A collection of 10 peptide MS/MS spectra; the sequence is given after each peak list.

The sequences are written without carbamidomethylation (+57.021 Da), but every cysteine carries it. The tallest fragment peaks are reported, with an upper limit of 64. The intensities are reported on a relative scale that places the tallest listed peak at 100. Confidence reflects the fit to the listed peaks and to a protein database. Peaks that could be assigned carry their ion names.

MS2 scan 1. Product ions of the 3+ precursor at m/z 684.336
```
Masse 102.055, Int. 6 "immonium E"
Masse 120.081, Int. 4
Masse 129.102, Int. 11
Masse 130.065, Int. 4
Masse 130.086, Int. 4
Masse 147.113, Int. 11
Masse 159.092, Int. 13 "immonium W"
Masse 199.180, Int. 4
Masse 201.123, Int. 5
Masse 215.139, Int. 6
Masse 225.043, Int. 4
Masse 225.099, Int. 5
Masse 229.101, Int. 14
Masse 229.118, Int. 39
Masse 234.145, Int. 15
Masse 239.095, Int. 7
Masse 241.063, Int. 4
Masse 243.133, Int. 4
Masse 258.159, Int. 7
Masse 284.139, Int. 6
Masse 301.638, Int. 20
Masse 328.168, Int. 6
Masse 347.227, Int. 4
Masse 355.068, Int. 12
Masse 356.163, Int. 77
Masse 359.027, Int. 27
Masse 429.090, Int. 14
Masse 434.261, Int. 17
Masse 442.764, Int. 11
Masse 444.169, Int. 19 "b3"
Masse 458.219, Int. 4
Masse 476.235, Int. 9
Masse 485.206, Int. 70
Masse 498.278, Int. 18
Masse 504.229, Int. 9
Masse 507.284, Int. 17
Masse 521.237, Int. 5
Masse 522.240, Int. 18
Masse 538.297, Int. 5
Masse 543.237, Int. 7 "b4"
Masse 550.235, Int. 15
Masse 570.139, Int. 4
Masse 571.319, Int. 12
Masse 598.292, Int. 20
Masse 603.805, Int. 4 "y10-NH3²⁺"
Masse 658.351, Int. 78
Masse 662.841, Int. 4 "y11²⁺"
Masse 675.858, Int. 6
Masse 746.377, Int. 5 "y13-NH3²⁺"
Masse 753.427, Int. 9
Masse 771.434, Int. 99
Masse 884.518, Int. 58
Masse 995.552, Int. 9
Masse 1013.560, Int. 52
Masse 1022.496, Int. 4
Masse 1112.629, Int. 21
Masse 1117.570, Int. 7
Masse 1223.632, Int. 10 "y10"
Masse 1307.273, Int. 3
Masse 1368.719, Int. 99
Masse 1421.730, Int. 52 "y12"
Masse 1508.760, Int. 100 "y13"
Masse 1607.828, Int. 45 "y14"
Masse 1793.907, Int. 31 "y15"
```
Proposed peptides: {"CPWVSPTPVENCPVRPR": "90%"}

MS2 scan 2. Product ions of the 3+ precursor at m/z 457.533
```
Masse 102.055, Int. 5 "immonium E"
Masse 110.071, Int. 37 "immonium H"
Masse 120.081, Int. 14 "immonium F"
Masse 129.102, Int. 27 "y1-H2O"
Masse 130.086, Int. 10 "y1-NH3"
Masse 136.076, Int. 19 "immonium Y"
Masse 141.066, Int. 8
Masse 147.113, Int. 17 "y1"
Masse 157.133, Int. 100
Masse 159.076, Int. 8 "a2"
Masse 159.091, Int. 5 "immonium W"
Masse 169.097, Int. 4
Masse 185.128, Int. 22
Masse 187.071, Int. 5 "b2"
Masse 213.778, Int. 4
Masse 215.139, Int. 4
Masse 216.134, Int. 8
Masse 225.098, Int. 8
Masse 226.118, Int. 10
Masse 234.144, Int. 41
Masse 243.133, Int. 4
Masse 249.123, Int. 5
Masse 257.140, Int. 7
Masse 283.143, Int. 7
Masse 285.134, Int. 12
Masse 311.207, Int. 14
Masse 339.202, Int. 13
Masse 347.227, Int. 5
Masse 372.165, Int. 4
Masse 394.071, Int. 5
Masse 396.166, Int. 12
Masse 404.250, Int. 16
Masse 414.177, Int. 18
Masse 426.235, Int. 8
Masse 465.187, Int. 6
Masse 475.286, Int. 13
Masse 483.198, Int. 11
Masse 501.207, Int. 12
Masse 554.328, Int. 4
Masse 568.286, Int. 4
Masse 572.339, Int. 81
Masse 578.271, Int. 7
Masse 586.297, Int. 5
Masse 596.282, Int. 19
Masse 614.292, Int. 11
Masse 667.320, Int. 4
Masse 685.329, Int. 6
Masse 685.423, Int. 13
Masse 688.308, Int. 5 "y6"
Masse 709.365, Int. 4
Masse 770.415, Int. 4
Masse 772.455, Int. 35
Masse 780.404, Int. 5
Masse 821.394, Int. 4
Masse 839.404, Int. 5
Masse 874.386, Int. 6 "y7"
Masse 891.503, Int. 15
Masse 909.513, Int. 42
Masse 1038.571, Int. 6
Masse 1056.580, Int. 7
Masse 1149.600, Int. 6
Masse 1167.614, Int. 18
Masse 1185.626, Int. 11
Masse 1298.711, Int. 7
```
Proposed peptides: {"GEYFWEMSHGK": "90%"}

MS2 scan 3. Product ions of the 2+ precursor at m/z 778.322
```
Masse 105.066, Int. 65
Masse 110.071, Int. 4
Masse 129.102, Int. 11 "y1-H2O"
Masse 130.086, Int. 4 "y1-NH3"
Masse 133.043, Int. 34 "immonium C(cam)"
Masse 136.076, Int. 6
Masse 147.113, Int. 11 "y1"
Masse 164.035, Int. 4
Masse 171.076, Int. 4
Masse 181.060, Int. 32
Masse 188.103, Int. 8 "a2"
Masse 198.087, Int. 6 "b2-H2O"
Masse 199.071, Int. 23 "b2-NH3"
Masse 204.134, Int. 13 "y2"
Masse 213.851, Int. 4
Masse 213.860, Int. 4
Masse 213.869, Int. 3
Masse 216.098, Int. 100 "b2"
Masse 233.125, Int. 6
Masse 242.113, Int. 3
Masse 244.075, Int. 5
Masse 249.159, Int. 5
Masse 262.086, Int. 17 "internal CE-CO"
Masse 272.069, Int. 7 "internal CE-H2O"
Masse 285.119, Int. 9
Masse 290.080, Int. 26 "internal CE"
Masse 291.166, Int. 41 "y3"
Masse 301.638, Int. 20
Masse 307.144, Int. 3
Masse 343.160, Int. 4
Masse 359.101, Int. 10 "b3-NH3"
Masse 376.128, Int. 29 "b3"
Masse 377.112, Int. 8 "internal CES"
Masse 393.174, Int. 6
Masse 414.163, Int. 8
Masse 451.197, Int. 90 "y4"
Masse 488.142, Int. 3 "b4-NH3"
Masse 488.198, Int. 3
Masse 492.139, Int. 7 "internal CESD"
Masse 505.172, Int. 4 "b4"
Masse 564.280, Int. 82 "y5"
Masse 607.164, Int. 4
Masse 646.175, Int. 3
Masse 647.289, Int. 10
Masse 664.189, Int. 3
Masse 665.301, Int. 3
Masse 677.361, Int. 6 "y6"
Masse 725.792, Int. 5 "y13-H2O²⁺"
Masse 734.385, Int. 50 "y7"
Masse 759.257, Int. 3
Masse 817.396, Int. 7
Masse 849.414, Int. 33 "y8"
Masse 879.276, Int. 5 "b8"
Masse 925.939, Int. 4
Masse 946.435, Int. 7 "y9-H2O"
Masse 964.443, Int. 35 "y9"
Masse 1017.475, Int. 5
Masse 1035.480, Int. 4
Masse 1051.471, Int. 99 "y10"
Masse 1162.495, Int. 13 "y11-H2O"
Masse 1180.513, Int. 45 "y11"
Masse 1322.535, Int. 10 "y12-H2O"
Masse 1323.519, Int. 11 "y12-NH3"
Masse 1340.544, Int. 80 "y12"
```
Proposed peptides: {"SQCESDDGILCSGK": "99%"}

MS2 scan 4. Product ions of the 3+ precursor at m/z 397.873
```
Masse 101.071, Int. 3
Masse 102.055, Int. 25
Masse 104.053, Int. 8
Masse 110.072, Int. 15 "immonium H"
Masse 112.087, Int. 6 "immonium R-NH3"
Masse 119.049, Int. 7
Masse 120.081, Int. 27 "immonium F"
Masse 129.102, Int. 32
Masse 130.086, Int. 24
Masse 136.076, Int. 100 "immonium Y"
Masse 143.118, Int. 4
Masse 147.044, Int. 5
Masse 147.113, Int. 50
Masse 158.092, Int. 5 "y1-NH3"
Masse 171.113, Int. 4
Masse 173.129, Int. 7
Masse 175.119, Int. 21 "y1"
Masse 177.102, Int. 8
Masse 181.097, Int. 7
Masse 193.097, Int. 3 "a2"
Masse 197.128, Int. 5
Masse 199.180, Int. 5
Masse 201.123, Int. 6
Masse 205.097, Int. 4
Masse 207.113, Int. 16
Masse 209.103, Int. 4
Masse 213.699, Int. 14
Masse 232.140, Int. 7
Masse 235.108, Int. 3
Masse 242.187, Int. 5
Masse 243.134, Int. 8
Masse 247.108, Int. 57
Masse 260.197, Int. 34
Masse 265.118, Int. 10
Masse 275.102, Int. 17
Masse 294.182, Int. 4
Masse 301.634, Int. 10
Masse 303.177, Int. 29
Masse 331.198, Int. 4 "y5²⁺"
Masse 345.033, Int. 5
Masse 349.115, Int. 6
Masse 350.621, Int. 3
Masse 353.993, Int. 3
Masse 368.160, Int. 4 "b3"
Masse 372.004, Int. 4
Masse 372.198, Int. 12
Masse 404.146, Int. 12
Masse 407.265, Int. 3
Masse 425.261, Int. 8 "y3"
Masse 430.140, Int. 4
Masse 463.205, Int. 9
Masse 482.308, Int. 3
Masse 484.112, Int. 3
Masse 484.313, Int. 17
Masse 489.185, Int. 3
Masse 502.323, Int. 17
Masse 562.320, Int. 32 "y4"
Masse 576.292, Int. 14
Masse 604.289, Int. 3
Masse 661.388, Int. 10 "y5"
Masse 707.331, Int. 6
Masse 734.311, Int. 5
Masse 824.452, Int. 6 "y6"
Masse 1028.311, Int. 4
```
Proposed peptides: {"YGFYVHLHR": "99%"}

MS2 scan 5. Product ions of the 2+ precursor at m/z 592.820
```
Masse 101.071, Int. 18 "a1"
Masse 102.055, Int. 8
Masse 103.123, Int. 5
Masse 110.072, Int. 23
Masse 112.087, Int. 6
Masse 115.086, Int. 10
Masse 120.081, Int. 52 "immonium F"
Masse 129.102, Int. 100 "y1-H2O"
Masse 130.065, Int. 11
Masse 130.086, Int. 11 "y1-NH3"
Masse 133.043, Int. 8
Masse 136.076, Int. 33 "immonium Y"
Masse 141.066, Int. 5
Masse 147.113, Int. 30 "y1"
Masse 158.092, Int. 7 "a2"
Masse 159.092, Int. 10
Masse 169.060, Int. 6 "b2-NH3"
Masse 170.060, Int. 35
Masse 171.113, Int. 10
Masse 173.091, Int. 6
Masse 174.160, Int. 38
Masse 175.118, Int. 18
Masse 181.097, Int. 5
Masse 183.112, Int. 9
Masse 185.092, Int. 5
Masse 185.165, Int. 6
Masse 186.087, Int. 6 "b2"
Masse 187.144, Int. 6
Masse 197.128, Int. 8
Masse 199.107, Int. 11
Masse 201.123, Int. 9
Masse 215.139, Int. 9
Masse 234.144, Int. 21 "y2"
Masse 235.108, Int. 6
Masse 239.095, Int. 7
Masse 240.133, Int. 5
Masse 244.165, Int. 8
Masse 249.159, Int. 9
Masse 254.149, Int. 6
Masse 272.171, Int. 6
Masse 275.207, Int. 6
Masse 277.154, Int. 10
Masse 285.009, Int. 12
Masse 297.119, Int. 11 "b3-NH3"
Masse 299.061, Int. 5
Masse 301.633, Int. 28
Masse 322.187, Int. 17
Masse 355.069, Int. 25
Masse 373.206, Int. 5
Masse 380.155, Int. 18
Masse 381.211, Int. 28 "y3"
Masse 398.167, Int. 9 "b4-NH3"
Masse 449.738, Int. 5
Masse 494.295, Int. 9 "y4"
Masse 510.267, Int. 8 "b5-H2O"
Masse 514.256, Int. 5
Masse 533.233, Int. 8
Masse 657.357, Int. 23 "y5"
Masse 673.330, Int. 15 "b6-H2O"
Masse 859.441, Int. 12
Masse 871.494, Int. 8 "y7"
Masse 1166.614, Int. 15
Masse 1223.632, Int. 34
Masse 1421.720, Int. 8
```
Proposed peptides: {"QGQTLYIFSK": "99%"}

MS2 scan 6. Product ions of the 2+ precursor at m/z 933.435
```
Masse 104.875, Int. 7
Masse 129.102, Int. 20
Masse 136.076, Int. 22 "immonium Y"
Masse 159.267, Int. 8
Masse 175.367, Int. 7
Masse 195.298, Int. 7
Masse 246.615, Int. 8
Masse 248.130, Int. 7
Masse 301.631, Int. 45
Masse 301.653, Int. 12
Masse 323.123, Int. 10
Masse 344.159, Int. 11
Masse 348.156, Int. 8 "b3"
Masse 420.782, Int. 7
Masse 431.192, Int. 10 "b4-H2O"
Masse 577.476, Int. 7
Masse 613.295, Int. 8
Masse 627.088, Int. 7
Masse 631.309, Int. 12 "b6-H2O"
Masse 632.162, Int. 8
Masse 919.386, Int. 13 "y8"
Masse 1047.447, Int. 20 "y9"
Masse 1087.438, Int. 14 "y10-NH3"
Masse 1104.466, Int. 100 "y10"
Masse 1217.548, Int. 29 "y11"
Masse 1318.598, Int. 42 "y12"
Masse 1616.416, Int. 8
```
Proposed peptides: {"SPYTVTIGQACNPAACR": "90%"}

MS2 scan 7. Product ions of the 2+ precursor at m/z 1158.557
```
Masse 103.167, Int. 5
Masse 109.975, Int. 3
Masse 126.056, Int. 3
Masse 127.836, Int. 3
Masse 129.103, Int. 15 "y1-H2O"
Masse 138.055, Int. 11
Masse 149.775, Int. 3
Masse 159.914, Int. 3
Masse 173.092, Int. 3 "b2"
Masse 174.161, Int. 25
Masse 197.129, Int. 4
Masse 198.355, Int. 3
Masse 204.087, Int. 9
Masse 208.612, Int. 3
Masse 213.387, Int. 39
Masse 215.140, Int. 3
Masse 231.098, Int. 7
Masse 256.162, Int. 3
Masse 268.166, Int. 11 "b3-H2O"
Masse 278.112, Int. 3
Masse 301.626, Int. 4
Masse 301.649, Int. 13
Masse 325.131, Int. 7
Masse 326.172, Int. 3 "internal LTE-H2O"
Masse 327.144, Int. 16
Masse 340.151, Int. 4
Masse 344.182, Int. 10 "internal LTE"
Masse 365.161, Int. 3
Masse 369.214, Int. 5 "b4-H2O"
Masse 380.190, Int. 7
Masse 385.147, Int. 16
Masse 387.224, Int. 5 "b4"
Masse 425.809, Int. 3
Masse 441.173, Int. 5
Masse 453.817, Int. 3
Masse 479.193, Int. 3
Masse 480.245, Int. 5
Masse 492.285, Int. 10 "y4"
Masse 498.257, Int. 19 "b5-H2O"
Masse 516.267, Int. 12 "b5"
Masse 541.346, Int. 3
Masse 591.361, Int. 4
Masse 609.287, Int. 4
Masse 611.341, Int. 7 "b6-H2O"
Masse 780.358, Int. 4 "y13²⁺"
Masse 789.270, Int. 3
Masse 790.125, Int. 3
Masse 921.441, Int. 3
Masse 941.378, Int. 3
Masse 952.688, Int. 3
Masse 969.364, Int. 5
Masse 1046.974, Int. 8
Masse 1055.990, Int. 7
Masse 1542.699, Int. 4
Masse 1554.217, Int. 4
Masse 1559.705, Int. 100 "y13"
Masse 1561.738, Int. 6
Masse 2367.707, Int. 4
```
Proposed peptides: {"ATLTELQPSDNYDNYVMTIK": "90%"}

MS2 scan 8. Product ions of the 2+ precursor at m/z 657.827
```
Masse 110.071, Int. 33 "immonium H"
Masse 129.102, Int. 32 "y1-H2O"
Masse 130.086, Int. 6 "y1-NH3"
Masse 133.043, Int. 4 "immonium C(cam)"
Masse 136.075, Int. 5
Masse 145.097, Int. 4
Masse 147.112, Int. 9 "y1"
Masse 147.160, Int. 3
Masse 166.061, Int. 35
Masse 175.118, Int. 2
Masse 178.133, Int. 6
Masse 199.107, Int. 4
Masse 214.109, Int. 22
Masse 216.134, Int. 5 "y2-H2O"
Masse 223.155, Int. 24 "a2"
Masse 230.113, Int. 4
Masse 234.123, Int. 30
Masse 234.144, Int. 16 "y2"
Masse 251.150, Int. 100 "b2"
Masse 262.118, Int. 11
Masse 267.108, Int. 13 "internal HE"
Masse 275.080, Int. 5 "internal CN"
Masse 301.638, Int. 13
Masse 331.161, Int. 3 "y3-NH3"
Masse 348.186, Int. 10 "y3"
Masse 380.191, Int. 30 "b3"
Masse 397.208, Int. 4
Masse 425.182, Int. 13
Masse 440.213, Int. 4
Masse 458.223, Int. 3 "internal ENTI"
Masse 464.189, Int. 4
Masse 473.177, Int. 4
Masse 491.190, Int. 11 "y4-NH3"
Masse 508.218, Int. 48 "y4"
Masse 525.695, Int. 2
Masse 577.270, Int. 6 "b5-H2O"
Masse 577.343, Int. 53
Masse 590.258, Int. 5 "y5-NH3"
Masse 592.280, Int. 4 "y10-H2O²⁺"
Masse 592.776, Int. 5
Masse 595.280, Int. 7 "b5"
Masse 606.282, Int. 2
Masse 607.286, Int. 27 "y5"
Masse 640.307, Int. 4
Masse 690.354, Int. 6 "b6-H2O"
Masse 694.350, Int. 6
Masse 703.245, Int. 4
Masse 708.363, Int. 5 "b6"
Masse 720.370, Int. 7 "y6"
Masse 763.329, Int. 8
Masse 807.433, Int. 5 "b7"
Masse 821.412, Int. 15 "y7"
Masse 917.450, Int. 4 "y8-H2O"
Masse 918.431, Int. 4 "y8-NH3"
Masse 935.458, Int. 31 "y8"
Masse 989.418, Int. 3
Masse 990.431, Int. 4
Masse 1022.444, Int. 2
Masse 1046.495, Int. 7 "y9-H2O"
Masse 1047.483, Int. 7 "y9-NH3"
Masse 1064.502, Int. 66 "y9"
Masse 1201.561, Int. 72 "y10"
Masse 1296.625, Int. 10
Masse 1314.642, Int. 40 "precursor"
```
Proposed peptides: {"LHENTIVCNSK": "99%"}

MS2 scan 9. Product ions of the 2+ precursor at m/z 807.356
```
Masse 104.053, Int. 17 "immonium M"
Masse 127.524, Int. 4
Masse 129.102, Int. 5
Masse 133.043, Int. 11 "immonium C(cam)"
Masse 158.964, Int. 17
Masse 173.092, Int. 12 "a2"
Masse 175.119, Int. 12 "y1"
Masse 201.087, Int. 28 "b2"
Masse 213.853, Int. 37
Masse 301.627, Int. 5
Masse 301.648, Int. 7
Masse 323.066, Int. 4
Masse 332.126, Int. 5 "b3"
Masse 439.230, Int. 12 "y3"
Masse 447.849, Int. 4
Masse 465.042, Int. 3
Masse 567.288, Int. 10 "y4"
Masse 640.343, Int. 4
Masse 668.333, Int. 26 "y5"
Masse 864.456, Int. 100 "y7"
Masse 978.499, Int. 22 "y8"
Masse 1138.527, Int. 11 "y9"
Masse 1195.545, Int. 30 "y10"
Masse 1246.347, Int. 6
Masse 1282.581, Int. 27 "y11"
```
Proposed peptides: {"AEMSGCNPVTQTYR": "99%"}

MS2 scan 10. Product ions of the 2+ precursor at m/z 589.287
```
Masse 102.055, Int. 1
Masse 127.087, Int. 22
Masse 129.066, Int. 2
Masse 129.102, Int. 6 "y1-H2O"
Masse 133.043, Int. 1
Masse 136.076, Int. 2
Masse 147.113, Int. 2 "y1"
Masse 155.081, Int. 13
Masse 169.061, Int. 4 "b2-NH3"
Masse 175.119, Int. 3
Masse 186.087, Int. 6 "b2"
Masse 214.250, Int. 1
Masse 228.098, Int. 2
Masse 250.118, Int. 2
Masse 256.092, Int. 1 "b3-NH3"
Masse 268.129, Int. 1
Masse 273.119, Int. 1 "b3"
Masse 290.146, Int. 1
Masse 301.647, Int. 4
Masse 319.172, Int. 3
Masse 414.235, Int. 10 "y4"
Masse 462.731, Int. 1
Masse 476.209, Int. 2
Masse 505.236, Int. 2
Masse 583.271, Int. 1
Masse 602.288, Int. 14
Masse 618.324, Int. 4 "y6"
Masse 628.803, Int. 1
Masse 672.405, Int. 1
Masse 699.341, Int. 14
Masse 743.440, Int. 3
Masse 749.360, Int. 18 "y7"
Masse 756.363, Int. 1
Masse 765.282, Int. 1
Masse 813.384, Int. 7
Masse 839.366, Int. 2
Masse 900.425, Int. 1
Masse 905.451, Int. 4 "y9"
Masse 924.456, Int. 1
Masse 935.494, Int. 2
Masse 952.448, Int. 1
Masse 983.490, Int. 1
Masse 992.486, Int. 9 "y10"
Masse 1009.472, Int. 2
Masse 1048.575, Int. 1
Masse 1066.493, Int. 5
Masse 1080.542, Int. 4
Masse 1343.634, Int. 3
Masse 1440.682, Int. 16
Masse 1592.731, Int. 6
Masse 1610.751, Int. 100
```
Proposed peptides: {"GQSGVMGFP[Oxidation]GPK": "90%", "GQSGVMGFPGP[Oxidation]K": "5%"}

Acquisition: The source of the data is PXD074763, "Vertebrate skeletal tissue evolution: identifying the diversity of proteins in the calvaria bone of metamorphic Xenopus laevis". The analysed material came from Xenopus laevis. Stage NF60 calvaria cleaned with collagenase/trypsin and dried, chondroitinase-treated, then extracted sequentially with 4 M guanidine (E1) and 0.5 M EDTA (E2). SP3 cleanup and trypsin digestion, reversed-phase nanoLC on UltiMate 3000 with Q Exactive HF-X, HCD. Proteolysis was carried out with trypsin. Run on Q Exactive HF-X. The peak lists were processed by MaxQuant, which moves fragments of known charge to their 1+ m/z.